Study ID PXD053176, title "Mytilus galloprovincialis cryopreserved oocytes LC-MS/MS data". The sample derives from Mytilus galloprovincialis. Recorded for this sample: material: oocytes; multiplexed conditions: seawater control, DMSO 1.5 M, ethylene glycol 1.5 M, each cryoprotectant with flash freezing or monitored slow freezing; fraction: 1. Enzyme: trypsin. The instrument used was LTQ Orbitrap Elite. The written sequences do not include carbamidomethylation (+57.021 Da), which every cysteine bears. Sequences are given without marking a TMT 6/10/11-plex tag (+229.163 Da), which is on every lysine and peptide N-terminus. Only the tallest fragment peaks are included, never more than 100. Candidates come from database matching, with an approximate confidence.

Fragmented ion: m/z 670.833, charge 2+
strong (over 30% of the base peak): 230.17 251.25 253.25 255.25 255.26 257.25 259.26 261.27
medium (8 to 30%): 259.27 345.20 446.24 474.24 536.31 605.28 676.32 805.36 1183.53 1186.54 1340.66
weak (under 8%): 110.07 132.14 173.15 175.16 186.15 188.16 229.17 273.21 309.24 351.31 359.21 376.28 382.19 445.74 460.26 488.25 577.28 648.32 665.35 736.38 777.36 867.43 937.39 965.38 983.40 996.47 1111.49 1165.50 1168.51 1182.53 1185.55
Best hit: DEMAECK - 99%
Formula: C49[13C]8H95N11[15N]2O19S2
Calculated mass: 1339.6518 Da
Matched intensity: 27%
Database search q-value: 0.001
Residues whose order the peaks leave open: none
Identified fragments:
mz,ion
376.28,y1
536.31,y2
665.35,y3
736.38,y4
867.43,y5
996.47,y6
345.20,b1
474.24,b2
605.28,b3
676.32,b4
805.36,b5
965.38,b6
648.32,y3-NH3
446.24,a2
577.28,a3
777.36,a5
937.39,a6
1340.66,precursor
230.17,intact tag